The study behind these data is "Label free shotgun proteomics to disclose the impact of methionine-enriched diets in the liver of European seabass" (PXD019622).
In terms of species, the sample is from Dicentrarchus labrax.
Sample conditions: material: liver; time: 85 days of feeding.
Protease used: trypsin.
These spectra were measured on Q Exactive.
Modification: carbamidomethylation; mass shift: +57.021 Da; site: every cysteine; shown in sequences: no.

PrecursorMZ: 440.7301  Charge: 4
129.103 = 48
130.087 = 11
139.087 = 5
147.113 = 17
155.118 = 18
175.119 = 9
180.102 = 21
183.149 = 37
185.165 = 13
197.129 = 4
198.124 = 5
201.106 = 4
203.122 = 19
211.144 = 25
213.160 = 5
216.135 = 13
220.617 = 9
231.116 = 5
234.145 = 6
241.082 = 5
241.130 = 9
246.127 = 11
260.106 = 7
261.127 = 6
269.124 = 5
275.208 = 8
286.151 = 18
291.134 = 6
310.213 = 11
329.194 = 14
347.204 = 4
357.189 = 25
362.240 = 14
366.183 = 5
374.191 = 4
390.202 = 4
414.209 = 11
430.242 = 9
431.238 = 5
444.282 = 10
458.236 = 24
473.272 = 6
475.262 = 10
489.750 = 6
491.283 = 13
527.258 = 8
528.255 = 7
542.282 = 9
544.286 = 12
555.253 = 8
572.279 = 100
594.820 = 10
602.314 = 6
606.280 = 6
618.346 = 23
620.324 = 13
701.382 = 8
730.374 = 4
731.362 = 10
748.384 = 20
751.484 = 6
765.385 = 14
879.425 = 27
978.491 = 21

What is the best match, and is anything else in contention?
REATNPLVMQEESKK
P(correct): 99%

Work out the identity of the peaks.
147.113: y1, 275.208: y2, 362.240: y3, 491.283: y4, 620.324: y5, 748.384: y6, 879.425: y7, 978.491: y8, 489.750: y8++, 594.820: y10++, 286.151: b2, 357.189: b3, 458.236: b4, 572.279: b5, 129.103: y1-H2O, 130.087: y1-NH3, 473.272: y4-H2O, 602.314: y5-H2O, 730.374: y6-H2O, 731.362: y6-NH3, 366.183: y6-NH3++, 269.124: b2-NH3, 220.617: b4-H2O++, 555.253: b5-NH3, 765.385: b7-NH3, 329.194: a3, 430.242: a4, 544.286: a5, 183.149: PL-CO internal, 185.165: LV-CO internal, 198.124: SK-H2O internal, 203.122: VM-CO internal, 211.144: PL internal, 213.160: LV internal, 216.135: SK internal, 231.116: VM internal, 260.106: MQ internal, 310.213: PLV internal

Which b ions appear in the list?
b2, b3, b4 and b5.